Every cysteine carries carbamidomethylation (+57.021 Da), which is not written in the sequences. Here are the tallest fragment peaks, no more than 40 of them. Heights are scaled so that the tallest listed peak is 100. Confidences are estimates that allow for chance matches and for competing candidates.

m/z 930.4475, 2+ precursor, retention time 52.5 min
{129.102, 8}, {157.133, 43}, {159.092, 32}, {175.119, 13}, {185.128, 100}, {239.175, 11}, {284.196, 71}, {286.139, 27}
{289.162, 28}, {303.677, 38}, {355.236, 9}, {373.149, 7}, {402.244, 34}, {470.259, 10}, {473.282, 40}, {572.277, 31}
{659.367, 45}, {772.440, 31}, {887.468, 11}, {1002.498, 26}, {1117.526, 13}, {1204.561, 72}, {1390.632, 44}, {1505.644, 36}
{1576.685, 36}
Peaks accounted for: 175.12 y1 +R, 289.16 y2 +N, 402.24 y3 +L, 473.28 y4 +A, 659.37 y5 +W, 772.44 y6 +I, 887.47 y7 +D, 1002.50 y8 +D, 1117.53 y9 +D, 1204.56 y10 +S, 1390.63 y11 +W, 1505.64 y12 +D, 1576.69 y13 +A, 185.13 b2 +AL, 284.20 b3 +V, 355.24 b4 +A, 470.26 b5 +D, 157.13 a2, 286.14 int. VAD, 373.15 int. ADW, 159.09 W immonium
Peptide matches:
1. ALVADWSDDDIWALNR (0.99)
Formula: C83H122N22O27
Error: -2.4 ppm
Matched intensity: 89%
Neutral mass: 1858.880 Da

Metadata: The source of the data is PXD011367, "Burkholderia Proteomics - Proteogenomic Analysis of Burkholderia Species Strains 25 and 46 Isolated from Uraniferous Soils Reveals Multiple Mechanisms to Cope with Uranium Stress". The biological source of the sample is Burkholderia sp. H5.7(2011). Cell pellets lysed in SDS buffer with freeze-thaw and bead beating; SDS-PAGE lanes cut into four sections, in-gel trypsin digestion; nanoLC C18 60 min gradient, Q Exactive HF data-dependent MS/MS; three technical replicates. Conditions of this sample: strain: SRS-46; genome: SAMN08567954; material: cells; treatment: uranyl nitrate; dose: 1000 µM uranium; time: 1 day; medium: 4 M medium with 0.04% yeast extract. Proteins were cut into peptides with trypsin.